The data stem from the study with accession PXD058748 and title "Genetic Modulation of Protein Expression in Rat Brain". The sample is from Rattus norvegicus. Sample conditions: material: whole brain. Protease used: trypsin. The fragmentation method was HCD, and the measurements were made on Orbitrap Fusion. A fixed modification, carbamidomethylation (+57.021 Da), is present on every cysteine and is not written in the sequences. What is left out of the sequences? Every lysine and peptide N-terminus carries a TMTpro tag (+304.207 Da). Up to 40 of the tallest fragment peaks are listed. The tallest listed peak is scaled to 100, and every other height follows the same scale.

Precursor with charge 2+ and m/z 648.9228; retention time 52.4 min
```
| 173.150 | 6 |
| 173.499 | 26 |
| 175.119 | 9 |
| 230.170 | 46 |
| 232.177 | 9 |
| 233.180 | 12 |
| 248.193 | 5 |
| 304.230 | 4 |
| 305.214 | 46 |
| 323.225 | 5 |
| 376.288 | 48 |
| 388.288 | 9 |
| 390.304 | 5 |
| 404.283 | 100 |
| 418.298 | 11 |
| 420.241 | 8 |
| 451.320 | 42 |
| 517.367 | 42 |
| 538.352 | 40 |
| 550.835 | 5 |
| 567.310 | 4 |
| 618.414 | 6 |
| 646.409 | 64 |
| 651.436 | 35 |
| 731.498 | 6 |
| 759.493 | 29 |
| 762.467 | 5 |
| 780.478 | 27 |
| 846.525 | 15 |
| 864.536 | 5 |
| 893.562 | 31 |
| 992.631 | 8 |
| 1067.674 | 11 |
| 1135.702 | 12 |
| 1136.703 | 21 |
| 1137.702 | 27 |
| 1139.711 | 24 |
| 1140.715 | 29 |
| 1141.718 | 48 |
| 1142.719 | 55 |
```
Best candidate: LVLEILHR (confidence 0.80); else LVELILHR (confidence 0.05)
Two adjacent residues could be the other way round.
Peak assignments, assuming the first:
```
| 173.150 | 6 | <unknown>
| 173.499 | 26 | <unknown>
| 175.119 | 9 | <y1>
| 230.170 | 46 | <unknown>
| 232.177 | 9 | <unknown>
| 233.180 | 12 | <unknown>
| 248.193 | 5 | <unknown>
| 304.230 | 4 | <unknown>
| 305.214 | 46 | <cleaved tag>
| 323.225 | 5 | <unknown>
| 376.288 | 48 | <unknown>
| 388.288 | 9 | <unknown>
| 390.304 | 5 | <a1>
| 404.283 | 100 | <unknown>
| 418.298 | 11 | <b1>
| 420.241 | 8 | <unknown>
| 451.320 | 42 | <unknown>
| 517.367 | 42 | <b2>
| 538.352 | 40 | <unknown>
| 550.835 | 5 | <unknown>
| 567.310 | 4 | <unknown>
| 618.414 | 6 | <unknown>
| 646.409 | 64 | <unknown>
| 651.436 | 35 | <unknown>
| 731.498 | 6 | <a4>
| 759.493 | 29 | <b4>
| 762.467 | 5 | <y6-H2O>
| 780.478 | 27 | <y6>
| 846.525 | 15 | <unknown>
| 864.536 | 5 | <unknown>
| 893.562 | 31 | <unknown>
| 992.631 | 8 | <unknown>
| 1067.674 | 11 | <unknown>
| 1135.702 | 12 | <unknown>
| 1136.703 | 21 | <unknown>
| 1137.702 | 27 | <unknown>
| 1139.711 | 24 | <unknown>
| 1140.715 | 29 | <unknown>
| 1141.718 | 48 | <unknown>
| 1142.719 | 55 | <unknown>
```